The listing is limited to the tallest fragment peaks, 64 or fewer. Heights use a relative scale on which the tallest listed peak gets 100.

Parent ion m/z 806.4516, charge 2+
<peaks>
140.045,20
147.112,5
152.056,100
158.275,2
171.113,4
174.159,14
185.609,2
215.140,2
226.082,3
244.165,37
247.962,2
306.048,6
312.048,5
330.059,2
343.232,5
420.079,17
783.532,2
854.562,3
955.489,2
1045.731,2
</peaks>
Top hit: LGESENQATIIIVPK
Posterior probability: 90%
PTMs: none
Share of listed intensity explained: 24%
Bonds covered: 6 of 14
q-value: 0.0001
Residues whose order the peaks leave open: L1-G2, E3-Q7, T9-I12
Interpreted peaks: 244.165 is y2, 343.232 is y3, 147.112 is y1, 171.113 is b2, 854.562 is y8, 783.532 is y7

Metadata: The material is from Caenorhabditis elegans. Sample conditions: material: whole worm lysate, RNA bait pulldown; time: gravid adult; medium: NGM plates with E. coli HB101. Enzyme: trypsin. Instrument of acquisition: Q Exactive. These are deconvoluted peaks, so an ion of higher charge, the precursor included, can appear at its 1+ m/z.